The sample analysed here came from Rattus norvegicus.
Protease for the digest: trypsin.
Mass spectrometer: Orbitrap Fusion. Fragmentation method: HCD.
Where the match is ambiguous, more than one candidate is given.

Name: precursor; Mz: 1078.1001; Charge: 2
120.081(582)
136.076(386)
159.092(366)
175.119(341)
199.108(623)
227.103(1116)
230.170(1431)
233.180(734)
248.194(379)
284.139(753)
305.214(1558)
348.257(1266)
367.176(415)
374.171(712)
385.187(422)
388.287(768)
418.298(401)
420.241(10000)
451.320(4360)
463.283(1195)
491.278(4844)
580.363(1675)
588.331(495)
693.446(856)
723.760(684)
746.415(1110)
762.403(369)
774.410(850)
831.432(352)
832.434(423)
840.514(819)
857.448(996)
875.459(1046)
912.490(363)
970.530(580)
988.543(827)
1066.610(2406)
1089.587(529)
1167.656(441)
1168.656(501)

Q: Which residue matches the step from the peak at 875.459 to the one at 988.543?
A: A gap of 113.084 fits leucine or isoleucine (L/I), residue mass 113.084.

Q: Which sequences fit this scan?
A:
1. [TMTpro]-DAPWTLTPEFLEK[TMTpro], 99%

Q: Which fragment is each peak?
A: y1 451.32, y2 580.36, y3 693.45, y4 840.51, y6 1066.61, y7 1167.66, b1 420.24, b2 491.28, b3 588.33, b4 774.41, b5 875.46, b6 988.54, b7 1089.59, b5-18 857.45, b6-18 970.53, a2 463.28, a4 746.42, TP internal 199.11, PE internal 227.10, PW internal 284.14, PWT-18 internal 367.18, PEF internal 374.17, PWT internal 385.19, imm. F 120.08, imm. W 159.09, whole tag 305.21, y7 iso1 1168.66

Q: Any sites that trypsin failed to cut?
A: None present.

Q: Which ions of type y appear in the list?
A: y1, y2, y3, y4, y6 and y7.

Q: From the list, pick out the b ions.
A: b1, b2, b3, b4, b5, b6 and b7.

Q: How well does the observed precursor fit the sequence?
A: By calculation the m/z is 1078.1002, which means an error of -0.1 ppm.